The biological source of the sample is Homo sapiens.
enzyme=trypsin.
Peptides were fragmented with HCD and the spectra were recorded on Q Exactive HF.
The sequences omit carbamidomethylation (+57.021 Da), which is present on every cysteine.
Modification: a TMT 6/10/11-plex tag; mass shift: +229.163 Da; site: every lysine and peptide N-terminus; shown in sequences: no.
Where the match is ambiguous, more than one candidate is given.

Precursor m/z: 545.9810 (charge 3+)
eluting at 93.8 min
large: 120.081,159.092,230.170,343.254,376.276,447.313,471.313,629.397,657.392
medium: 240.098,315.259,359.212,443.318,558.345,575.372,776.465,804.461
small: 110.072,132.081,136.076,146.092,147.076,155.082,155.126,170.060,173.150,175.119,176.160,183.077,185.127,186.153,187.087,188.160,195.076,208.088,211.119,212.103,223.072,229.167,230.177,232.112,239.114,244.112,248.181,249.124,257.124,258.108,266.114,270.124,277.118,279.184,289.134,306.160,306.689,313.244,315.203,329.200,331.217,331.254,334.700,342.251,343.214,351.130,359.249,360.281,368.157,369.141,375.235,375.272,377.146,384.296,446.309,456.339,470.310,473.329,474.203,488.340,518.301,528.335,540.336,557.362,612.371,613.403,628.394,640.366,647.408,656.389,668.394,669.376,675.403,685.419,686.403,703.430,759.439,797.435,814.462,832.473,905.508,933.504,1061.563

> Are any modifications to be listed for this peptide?
None to report.

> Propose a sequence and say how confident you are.
LQWFEQQAK [confident, 99%]

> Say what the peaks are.
471.313 is b2; 120.081 is Imm-F; 447.313 is y2; 376.276 is y1; 230.170 is tag ion; 657.392 is b3; 343.254 is b1; 159.092 is Imm-W; 629.397 is a3; 240.098 is EQ-H2O internal; 575.372 is y3; 804.461 is b4; 315.259 is a1; 558.345 is y3-NH3; 776.465 is a4; 443.318 is a2; 686.403 is y4-NH3; 933.504 is b5; 703.430 is y4; 277.118 is FE internal; 905.508 is a5; 249.124 is FE-CO internal; 832.473 is y5; 557.362 is y3-H2O; 258.108 is EQ internal; 257.124 is QQ internal; 685.419 is y4-H2O; 640.366 is b3-NH3; 1061.563 is b6; 359.249 is y1-NH3; 814.462 is y5-H2O

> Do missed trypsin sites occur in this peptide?
There are none.

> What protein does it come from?
Cytoplasmic 60S subunit biogenesis factor ZNF622 (ZNF622, Q969S3), residues 180 to 188.

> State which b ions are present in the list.
b1, b2, b3, b4, b5 and b6.

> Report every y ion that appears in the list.
y1, y2, y3, y4 and y5.